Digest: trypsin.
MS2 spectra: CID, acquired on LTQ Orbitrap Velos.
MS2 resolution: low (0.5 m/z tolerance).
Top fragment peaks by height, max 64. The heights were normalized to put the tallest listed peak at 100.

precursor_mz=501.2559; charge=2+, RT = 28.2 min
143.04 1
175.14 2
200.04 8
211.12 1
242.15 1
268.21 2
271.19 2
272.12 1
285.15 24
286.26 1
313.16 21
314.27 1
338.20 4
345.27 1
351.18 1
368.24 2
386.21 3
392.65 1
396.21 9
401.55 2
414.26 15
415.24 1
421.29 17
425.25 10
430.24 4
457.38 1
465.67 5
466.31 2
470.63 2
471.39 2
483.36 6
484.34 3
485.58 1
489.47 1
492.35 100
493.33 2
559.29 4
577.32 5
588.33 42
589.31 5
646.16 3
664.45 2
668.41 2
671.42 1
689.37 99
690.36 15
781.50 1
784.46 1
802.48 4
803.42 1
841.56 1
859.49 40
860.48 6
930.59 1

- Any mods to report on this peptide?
  No, nothing to report.

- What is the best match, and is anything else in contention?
  1. AAGLTYSYR: 0.99

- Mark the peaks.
  b3 200.04
a4 285.15
b4 313.16
y2 338.20
a5 386.21
b5-H2O 396.21
b5 414.26
b5 13C 415.24
y7-H2O^2 421.29
y3 425.25
y7^2 430.24
y8^2 465.67
prec-H2O^2 492.35
b6-H2O 559.29
b6 577.32
y4 588.33
y4 13C 589.31
b7 664.45
y5 689.37
y5 13C 690.36
y6 802.48
y6 13C 803.42
y7 859.49
y7 13C 860.48